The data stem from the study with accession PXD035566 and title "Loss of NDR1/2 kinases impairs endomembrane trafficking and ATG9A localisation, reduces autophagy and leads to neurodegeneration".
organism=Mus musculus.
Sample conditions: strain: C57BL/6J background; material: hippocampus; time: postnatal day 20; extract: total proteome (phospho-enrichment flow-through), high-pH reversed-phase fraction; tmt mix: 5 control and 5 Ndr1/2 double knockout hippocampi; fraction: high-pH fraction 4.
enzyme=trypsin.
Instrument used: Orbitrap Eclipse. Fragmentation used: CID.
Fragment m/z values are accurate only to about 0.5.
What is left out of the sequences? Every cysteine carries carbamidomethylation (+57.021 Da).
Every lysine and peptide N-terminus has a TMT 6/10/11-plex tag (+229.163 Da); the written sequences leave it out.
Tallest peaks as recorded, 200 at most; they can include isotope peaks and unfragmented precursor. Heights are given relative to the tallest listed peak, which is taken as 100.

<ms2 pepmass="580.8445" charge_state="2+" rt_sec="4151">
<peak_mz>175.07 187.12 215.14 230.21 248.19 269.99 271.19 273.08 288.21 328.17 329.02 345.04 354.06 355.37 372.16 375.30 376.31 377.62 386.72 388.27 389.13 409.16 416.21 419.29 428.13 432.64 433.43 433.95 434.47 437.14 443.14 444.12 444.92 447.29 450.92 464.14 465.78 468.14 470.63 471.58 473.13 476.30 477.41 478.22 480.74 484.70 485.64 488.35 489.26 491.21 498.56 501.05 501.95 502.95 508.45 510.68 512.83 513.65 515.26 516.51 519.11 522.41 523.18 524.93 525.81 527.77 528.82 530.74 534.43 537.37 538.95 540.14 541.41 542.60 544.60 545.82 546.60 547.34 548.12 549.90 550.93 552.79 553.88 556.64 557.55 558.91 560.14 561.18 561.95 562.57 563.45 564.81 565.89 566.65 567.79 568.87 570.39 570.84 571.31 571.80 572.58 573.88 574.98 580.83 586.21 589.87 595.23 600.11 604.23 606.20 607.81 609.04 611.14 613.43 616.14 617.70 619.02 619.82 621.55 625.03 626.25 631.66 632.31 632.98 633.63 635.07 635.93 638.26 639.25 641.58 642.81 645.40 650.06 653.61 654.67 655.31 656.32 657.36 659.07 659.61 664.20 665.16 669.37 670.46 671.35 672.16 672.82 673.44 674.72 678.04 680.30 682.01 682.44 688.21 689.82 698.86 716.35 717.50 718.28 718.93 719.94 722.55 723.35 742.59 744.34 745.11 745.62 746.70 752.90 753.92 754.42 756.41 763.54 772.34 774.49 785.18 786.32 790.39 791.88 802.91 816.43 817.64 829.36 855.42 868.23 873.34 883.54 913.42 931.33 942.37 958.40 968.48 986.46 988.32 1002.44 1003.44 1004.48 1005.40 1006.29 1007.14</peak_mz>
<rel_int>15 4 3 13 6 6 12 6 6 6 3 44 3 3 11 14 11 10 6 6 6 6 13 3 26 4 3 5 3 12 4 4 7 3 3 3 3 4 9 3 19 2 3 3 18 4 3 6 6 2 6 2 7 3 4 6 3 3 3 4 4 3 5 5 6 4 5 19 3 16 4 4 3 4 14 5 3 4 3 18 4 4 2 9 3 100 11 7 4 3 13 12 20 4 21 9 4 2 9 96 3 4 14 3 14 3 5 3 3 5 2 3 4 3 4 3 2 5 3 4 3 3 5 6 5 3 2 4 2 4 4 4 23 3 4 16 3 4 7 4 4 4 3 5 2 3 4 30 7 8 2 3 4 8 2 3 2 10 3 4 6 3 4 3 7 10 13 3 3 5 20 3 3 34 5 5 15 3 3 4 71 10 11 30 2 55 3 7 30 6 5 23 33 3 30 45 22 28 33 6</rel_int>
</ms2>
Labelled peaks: 175.07: y1 +R | 688.21: y6 | 816.43: y8 +AG | 345.04: b1 +D | 416.21: b2 +A | 473.13: b3 +G | 586.21: b4 +L | 772.34: b6 +SV | 873.34: b7 +T | 986.46: b8 +L | 372.16: y3-17 | 655.31: b5-18 | 754.42: b6-18 | 855.42: b7-18 | 968.48: b8-18 | 571.80: p-18^2+ | 656.32: b5-18 iso1
Call: DAGLSVTLR - 99%
Modifications: only the fixed ones | Molecular formula: C47[13C]4H90N13[15N]O16 | Matched intensity: 28% | Backbone bonds with an ion: 7 of 8 | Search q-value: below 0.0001 | Neutral mass: 1159.674 Da